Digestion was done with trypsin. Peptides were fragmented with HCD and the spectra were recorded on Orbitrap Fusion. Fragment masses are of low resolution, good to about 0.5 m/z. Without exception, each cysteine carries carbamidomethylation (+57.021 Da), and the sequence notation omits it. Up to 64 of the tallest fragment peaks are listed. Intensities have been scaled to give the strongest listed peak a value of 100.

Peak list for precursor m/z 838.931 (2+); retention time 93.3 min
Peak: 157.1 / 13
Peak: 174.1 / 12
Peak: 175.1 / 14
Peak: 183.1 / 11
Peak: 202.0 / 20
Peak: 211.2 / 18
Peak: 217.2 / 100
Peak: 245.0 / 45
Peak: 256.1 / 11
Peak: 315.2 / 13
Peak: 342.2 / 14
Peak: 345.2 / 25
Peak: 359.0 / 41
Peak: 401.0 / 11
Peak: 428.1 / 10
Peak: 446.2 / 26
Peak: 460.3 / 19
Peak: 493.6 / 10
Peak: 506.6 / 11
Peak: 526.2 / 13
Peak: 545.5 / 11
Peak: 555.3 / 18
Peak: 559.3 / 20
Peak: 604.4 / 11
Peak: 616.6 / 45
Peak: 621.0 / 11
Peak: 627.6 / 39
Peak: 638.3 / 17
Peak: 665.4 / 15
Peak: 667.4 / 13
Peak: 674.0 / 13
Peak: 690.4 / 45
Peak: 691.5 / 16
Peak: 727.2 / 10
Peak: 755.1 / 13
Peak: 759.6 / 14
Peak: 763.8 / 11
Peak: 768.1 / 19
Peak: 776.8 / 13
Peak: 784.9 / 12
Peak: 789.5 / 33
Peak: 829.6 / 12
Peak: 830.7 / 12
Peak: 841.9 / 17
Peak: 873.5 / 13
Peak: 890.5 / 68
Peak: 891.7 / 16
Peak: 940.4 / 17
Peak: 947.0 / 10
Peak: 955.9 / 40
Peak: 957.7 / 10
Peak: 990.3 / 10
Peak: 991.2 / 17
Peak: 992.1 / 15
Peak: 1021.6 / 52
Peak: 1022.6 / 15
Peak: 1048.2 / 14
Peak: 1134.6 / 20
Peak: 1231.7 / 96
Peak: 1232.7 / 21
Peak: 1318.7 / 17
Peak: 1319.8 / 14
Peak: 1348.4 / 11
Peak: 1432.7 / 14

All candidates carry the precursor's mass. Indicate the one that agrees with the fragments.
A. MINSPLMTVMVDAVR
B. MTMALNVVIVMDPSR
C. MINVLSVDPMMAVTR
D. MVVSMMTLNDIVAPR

A fits best. Ion matches (b and y): 16 for A, 3 for B, 8 for C and 4 for D.

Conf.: confident, 99%
Peak assignments: y1-H2O at 157.1, y1 at 175.1, a2 at 217.2, b2 at 245.0, b3-NH3 at 342.2, y3 at 345.2, b3 at 359.0, b4 at 446.2, y4 at 460.3, b5-NH3 at 526.2, y5 at 559.3, y11(2+) at 616.6, b6-H2O at 638.3, y6 at 690.4, y6 M+1 at 691.5, y7 at 789.5, y8-NH3 at 873.5, y8 at 890.5, y8 M+1 at 891.7, y9 at 1021.6, y9 M+1 at 1022.6, y10 at 1134.6, y11 at 1231.7, y11 M+1 at 1232.7, y12 at 1318.7, y12 M+1 at 1319.8, y13 at 1432.7